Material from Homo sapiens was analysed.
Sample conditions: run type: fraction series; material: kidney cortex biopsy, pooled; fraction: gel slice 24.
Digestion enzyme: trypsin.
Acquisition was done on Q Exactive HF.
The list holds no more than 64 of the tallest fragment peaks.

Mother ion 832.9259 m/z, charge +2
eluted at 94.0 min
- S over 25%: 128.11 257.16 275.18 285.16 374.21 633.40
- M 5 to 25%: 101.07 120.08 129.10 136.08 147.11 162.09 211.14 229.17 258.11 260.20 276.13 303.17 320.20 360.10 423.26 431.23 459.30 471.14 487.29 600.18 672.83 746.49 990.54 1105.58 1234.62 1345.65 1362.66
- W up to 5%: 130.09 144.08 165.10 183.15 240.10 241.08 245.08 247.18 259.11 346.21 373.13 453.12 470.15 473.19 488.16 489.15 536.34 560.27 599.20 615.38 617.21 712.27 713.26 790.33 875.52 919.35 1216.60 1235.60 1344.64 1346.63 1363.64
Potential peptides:
1. (ac)-LFQEDDEIPLYLK (0.85)
Mods: acetylation on the N-terminus
Mass error: +1.6 ppm
Share of listed intensity explained: 81%
Cleavages seen: 11 of 12
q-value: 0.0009
From protein: Cytochrome c oxidase subunit 7A2, mitochondrial (COX7A2, P14406)
Position in protein: 34-46
Organism: Homo sapiens
Residues whose order the peaks leave open: L1-F2
What each peak is: 101.07 (imm Q); 120.08 (imm F); 128.11 (a_1); 129.10 (y_1-18); 130.09 (y_1-17); 136.08 (imm Y); 147.11 (y_1); 183.15 (int IP-28); 211.14 (int IP); 240.10 (int QE-18); 245.08 (int ED); 258.11 (int QE); 260.20 (y_2); 275.18 (a_2); 276.13 (int FQ); 285.16 (b_2-18); 303.17 (b_2); 360.10 (int EDD); 373.13 (int QED); 374.21 (int PLY); 423.26 (y_3); 431.23 (b_3); 473.19 (int DDEI); 487.29 (int IPLY); 488.16 (int QEDD); 489.15 (int EDDE); 536.34 (y_4); 560.27 (b_4); 633.40 (y_5); 672.83 (y_11-18^2); 746.49 (y_6); 790.33 (b_6); 875.52 (y_7); 990.54 (y_8); 1105.58 (y_9); 1216.60 (y_10-18); 1234.62 (y_10); 1345.65 (y_11-17); 1362.66 (y_11)